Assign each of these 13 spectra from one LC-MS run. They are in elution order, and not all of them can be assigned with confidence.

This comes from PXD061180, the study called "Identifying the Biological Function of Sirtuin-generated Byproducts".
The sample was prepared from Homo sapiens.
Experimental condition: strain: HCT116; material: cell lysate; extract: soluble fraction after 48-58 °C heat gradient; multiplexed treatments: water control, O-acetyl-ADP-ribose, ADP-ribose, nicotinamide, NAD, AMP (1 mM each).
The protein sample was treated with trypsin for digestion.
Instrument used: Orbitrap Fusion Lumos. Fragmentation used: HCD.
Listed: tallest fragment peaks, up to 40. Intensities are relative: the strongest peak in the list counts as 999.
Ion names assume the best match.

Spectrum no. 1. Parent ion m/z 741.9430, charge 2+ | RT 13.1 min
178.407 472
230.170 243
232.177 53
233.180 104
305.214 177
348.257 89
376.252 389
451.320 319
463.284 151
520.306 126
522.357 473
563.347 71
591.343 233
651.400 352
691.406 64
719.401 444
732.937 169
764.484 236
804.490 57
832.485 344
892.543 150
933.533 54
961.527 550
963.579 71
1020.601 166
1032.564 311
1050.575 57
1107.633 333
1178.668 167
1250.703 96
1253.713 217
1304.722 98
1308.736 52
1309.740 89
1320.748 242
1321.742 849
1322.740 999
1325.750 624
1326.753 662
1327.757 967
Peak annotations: 451.32 -> y1 +K(tmtpro), 522.36 -> y2 +A, 651.40 -> y3 +E, 764.48 -> y4 +L, 892.54 -> y5 +Q, 963.58 -> y6 +A, 1020.60 -> y7 +G, 1107.63 -> y8 +S, 376.25 -> b1 +(tmtpro)-A, 463.28 -> b2 +S, 520.31 -> b3 +G, 591.34 -> b4 +A, 719.40 -> b5 +Q, 832.49 -> b6 +L, 961.53 -> b7 +E, 1032.56 -> b8 +A, 348.26 -> a1, 563.35 -> a4, 691.41 -> a5, 804.49 -> a6, 933.53 -> a7, 732.94 -> prec-H2O²⁺, 305.21 -> intact tag
Peptide matches:
* (tmtpro)-ASGAQLEAK(tmtpro) 0.99
Calculated monoisotopic mass: 1481.8699 Da
Matched intensity: 47%
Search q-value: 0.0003
Source protein: Voltage-gated monoatomic cation channel TMEM109 (TMEM109, Q9BVC6)
Organism: Homo sapiens

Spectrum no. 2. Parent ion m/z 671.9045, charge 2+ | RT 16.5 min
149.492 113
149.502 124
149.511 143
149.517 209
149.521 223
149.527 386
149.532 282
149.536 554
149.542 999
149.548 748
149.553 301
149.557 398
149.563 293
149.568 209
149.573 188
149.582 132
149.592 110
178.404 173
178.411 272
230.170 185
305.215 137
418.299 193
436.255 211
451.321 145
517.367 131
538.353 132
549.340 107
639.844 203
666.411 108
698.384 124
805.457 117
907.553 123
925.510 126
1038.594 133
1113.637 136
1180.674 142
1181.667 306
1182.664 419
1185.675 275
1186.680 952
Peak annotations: 451.32 -> y1 +K(tmtpro), 538.35 -> y2 +S, 925.51 -> y6, 418.30 -> b1 +(tmtpro)-I, 549.34 -> b2 +M, 805.46 -> b5 +NAA, 305.22 -> intact tag
Peptide matches:
* (tmtpro)-IMNAASK(tmtpro) 0.90
Calculated monoisotopic mass: 1341.7936 Da
Matched intensity: 9%
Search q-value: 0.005
Source protein: Centrosomal protein of 152 kDa (CEP152, O94986)
Organism: Homo sapiens

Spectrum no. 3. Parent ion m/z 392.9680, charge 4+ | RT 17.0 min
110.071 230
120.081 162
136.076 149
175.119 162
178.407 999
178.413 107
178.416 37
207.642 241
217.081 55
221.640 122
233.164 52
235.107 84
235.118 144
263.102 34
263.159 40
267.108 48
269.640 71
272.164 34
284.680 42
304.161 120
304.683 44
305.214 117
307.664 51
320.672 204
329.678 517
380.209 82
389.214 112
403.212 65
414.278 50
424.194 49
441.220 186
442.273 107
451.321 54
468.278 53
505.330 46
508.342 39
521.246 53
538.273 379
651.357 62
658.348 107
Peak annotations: 175.12 -> y1 +R, 304.16 -> y2 +E, 441.22 -> y3 +H, 538.27 -> y4 +P, 269.64 -> y4²⁺, 651.36 -> y5 +L, 442.27 -> b1 +(tmtpro)-H, 221.64 -> b1²⁺, 272.16 -> b2²⁺ +T, 658.35 -> b3 +D, 329.68 -> b3²⁺, 403.21 -> b4²⁺ +F, 424.19 -> y3-NH3, 521.25 -> y4-NH3, 263.16 -> b2-H2O²⁺, 320.67 -> b3-H2O²⁺, 414.28 -> a1, 217.08 -> internal TD, 235.11 -> internal DF-CO, 235.12 -> internal PH, 263.10 -> internal DF, 267.11 -> internal HE, 110.07 -> imm. H, 120.08 -> imm. F, 305.21 -> intact tag
Peptide matches:
* (tmtpro)-HTDFLLPHER 0.99
Calculated monoisotopic mass: 1567.8432 Da
Matched intensity: 60%
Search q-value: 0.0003
Source protein: Zinc finger protein 318 (ZNF318, Q5VUA4)
Organism: Homo sapiens

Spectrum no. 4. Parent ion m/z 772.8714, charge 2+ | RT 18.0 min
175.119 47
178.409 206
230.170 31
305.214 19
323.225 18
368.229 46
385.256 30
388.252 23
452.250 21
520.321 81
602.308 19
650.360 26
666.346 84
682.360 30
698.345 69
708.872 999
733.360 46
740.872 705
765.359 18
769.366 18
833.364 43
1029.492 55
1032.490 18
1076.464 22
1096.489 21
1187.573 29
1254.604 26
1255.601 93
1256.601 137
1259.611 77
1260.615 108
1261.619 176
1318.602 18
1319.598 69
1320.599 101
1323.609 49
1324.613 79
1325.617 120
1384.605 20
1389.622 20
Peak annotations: 175.12 -> y1 +R, 385.26 -> y3 +PL, 452.25 -> b1 +(tmtpro)-M(ox), 368.23 -> y3-NH3, 1029.49 -> y8-CH4SO, 1076.46 -> y8-NH3, 1096.49 -> b6-CH4SO, 740.87 -> prec-CH4SO²⁺, 305.21 -> intact tag
Peptide matches:
* (tmtpro)-M(ox)WQSM(ox)C(cam)PLR 0.90
Calculated monoisotopic mass: 1543.7270 Da
Matched intensity: 25%
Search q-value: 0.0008
Source protein: U5 small nuclear ribonucleoprotein 200 kDa helicase (SNRNP200, O75643)
Organism: Homo sapiens

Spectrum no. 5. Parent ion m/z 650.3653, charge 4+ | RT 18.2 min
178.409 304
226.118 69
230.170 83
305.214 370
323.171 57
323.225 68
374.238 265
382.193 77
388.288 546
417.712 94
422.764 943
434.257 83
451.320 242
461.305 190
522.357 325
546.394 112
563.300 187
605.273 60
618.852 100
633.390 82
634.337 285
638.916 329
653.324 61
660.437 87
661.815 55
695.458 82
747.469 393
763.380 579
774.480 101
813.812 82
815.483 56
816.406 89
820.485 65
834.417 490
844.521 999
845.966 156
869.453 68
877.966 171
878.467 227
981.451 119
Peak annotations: 451.32 -> y1 +K(tmtpro), 522.36 -> y2 +A, 747.47 -> y4 +PQ, 374.24 -> y4²⁺, 844.52 -> y5 +P, 422.76 -> y5²⁺, 638.92 -> y6²⁺ +K(tmtpro), 695.46 -> y7²⁺ +L, 434.26 -> b1 +(tmtpro)-E, 563.30 -> b2 +E, 634.34 -> b3 +A, 763.38 -> b4 +E, 834.42 -> b5 +A, 981.45 -> b6 +M(ox), 877.97 -> b10²⁺, 633.39 -> y3-NH3, 816.41 -> b5-H2O, 869.45 -> b10-NH3²⁺, 226.12 -> internal PQ, 323.17 -> internal PPQ, 546.39 -> internal LK(tmtpro), 660.44 -> internal NLK(tmtpro), 774.48 -> internal NNLK(tmtpro), 305.21 -> intact tag, 878.47 -> b10²⁺ M+1
Peptide matches:
* (tmtpro)-EEAEAM(ox)NNLK(tmtpro)PPQAK(tmtpro) 0.99
Calculated monoisotopic mass: 2597.4305 Da
Matched intensity: 77%
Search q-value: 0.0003
Source protein: Ashwin (C2orf49, Q9BVC5)
Organism: Homo sapiens

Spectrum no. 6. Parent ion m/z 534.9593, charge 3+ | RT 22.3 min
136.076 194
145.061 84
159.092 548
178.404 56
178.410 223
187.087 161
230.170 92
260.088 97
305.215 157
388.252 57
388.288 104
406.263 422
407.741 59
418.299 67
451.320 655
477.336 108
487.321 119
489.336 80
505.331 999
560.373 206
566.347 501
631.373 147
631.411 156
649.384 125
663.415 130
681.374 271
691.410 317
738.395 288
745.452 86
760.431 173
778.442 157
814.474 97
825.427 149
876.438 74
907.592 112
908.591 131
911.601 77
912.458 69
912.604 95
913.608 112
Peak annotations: 451.32 -> y1 +K(tmtpro), 566.35 -> y2 +D, 681.37 -> y3 +D, 738.40 -> y4 +G, 825.43 -> y5 +S, 912.46 -> y6 +S, 406.26 -> b1 +(tmtpro)-T, 505.33 -> b2 +V, 691.41 -> b3 +W, 778.44 -> b4 +S, 487.32 -> b2-H2O, 760.43 -> b4-H2O, 477.34 -> a2, 663.42 -> a3, 145.06 -> internal SG, 260.09 -> internal SGD, 159.09 -> imm. W, 305.22 -> intact tag
Peptide matches:
* (tmtpro)-TVWSSGDDK(tmtpro) 0.99
Calculated monoisotopic mass: 1601.8546 Da
Matched intensity: 68%
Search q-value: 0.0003
Source protein: Kunitz-type protease inhibitor 2 (SPINT2, O43291)
Organism: Homo sapiens

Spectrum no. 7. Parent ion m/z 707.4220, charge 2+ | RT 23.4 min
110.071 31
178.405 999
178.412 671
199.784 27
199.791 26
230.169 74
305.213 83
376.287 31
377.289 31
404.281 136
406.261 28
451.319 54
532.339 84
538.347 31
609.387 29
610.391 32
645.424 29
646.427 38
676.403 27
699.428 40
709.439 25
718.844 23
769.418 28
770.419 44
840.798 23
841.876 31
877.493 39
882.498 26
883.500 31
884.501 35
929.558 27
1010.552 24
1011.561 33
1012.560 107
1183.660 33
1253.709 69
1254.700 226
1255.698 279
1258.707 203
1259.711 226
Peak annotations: 451.32 -> y1 +K(tmtpro), 538.35 -> y2 +S, 609.39 -> y3 +A, 769.42 -> y4 +C(cam), 882.50 -> y5 +L, 1010.55 -> y6 +Q, 404.28 -> b1 +(tmtpro)-V, 532.34 -> b2 +Q, 645.42 -> b3 +L, 376.29 -> a1, 305.21 -> intact tag
Peptide matches:
* (tmtpro)-VQLC(cam)ASK(tmtpro) 0.90
Calculated monoisotopic mass: 1412.8307 Da
Matched intensity: 14%
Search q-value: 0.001
Source protein: A-kinase anchor protein 13 (AKAP13, Q12802)
Organism: Homo sapiens

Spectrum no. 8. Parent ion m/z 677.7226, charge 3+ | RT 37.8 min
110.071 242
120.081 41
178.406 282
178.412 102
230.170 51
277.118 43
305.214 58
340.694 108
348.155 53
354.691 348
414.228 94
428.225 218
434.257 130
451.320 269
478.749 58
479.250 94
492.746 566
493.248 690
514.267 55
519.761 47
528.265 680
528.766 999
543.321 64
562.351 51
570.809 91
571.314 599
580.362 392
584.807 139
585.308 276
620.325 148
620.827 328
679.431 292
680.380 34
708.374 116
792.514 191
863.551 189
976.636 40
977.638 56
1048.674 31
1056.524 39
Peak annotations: 451.32 -> y1 +K(tmtpro), 580.36 -> y2 +E, 679.43 -> y3 +V, 792.51 -> y4 +L, 863.55 -> y5 +A, 976.64 -> y6 +I, 434.26 -> b1 +(tmtpro)-E, 571.31 -> b2 +H, 708.37 -> b3 +H, 354.69 -> b3²⁺, 428.23 -> b4²⁺ +F, 492.75 -> b5²⁺ +E, 528.27 -> b6²⁺ +A, 584.81 -> b7²⁺ +I, 620.33 -> b8²⁺ +A, 562.35 -> y2-H2O, 543.32 -> a2, 680.38 -> a3, 277.12 -> internal FE, 348.16 -> internal FEA, 110.07 -> imm. H, 120.08 -> imm. F, 305.21 -> intact tag, 493.25 -> b5²⁺ M+1
Peptide matches:
* (tmtpro)-EHHFEAIALVEK(tmtpro) 0.99
Calculated monoisotopic mass: 2030.1446 Da
Matched intensity: 67%
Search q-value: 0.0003
Source protein: Aflatoxin B1 aldehyde reductase member 2 (AKR7A2, O43488)
Organism: Homo sapiens

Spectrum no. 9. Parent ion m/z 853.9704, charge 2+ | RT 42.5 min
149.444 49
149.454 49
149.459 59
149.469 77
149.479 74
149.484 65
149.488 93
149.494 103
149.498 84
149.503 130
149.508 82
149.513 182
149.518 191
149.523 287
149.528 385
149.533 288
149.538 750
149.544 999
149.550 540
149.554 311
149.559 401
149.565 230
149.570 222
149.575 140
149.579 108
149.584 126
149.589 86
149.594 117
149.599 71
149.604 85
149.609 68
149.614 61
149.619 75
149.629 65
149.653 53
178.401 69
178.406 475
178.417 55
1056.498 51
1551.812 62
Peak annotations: 1056.50 -> b6
Peptide matches:
* (tmtpro)-EYC(cam)IADLSK(tmtpro) 0.60
* none of these 0.40

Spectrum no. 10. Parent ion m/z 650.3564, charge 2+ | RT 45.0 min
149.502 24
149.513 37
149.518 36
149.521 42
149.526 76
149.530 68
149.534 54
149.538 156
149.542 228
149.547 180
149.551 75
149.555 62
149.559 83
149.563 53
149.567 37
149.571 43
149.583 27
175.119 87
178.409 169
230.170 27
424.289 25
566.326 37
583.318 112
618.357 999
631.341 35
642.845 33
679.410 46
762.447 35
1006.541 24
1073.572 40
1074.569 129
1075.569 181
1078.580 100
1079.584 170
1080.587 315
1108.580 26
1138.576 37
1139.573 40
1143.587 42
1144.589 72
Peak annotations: 175.12 -> y1 +R, 566.33 -> b2 +(tmtpro)-FN, 679.41 -> b3 +L, 762.45 -> b4-CH4SO, 1108.58 -> b7-NH3, 424.29 -> a1, 618.36 -> prec-CH4SO²⁺
Peptide matches:
* (tmtpro)-FNLM(ox)LGER 0.90
Calculated monoisotopic mass: 1298.6977 Da
Matched intensity: 31%
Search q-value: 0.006
Source protein: Tubulin--tyrosine ligase (TTL, Q8NG68)
Organism: Homo sapiens

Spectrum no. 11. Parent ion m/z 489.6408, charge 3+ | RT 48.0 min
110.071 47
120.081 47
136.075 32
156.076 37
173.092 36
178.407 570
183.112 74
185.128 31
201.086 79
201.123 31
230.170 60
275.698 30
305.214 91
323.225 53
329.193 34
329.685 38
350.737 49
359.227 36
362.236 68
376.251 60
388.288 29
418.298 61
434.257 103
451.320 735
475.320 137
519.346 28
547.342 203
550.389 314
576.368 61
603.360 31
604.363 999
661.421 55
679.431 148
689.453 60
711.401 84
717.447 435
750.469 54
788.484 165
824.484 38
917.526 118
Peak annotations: 451.32 -> y1 +K(tmtpro), 550.39 -> y2 +V, 275.70 -> y2²⁺, 679.43 -> y3 +E, 750.47 -> y4 +A, 362.24 -> b1 +(tmtpro)-G, 475.32 -> b2 +L, 604.36 -> b3 +E, 717.45 -> b4 +L, 788.48 -> b5 +A, 917.53 -> b6 +E, 661.42 -> y3-H2O, 576.37 -> a3, 689.45 -> a4, 173.09 -> internal AE-CO, 185.13 -> internal LA, 201.09 -> internal AE, 305.21 -> intact tag
Peptide matches:
* (tmtpro)-GLELAEVK(tmtpro) 0.99
Calculated monoisotopic mass: 1465.9001 Da
Matched intensity: 67%
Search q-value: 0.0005
Source protein: Uncharacterized protein KIAA1671 (KIAA1671, Q9BY89)
Organism: Homo sapiens

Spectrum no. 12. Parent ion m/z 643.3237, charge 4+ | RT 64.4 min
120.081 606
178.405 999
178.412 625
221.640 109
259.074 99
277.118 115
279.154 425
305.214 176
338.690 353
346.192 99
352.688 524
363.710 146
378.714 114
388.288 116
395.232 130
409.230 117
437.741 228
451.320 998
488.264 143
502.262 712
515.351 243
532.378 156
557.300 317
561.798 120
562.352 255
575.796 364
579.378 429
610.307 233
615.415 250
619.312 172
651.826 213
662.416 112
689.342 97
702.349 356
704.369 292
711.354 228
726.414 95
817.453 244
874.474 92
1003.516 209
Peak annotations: 451.32 -> y1 +K(tmtpro), 579.38 -> y2 +Q, 726.41 -> y3 +M(ox), 363.71 -> y3²⁺, 221.64 -> b1²⁺ +(tmtpro)-H, 557.30 -> b2 +D, 279.15 -> b2²⁺, 704.37 -> b3 +F, 352.69 -> b3²⁺, 817.45 -> b4 +I, 409.23 -> b4²⁺, 874.47 -> b5 +G, 437.74 -> b5²⁺, 1003.52 -> b6 +E, 502.26 -> b6²⁺, 575.80 -> b7²⁺ +F, 619.31 -> b8²⁺ +S, 562.35 -> y2-NH3, 662.42 -> y3-CH4SO, 610.31 -> b8-H2O²⁺, 711.35 -> b10-H2O²⁺, 277.12 -> internal EF, 120.08 -> imm. F, 305.21 -> intact tag
Peptide matches:
* (tmtpro)-HDFIGEFSTTFEEM(ox)QK(tmtpro) 0.99
Calculated monoisotopic mass: 2569.2656 Da
Matched intensity: 64%
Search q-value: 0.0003
Source protein: Copine-7 (CPNE7, Q9UBL6)
Organism: Homo sapiens

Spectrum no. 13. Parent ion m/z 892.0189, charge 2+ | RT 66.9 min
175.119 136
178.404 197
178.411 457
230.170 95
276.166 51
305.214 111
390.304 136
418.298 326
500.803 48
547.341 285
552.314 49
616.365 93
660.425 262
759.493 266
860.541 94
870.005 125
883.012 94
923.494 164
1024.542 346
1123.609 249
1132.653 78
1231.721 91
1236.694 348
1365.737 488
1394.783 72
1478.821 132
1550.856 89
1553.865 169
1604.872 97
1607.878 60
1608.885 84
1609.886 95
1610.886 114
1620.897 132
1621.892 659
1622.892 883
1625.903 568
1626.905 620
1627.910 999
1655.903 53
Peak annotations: 175.12 -> y1 +R, 276.17 -> y2 +T, 552.31 -> y4 +YI, 923.49 -> y8, 1024.54 -> y9 +T, 1123.61 -> y10 +V, 1236.69 -> y11 +L, 1365.74 -> y12 +E, 418.30 -> b1 +(tmtpro)-L, 547.34 -> b2 +E, 660.43 -> b3 +L, 759.49 -> b4 +V, 860.54 -> b5 +T, 1132.65 -> b8 +GTN, 1231.72 -> b9 +V, 1394.78 -> b10 +Y, 390.30 -> a1, 883.01 -> prec-H2O²⁺, 305.21 -> intact tag
Peptide matches:
* (tmtpro)-LELVTGTNVYITR 0.99
Calculated monoisotopic mass: 1782.0212 Da
Matched intensity: 39%
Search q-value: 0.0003
Source protein: Nucleus accumbens-associated protein 1 (NACC1, Q96RE7)
Organism: Homo sapiens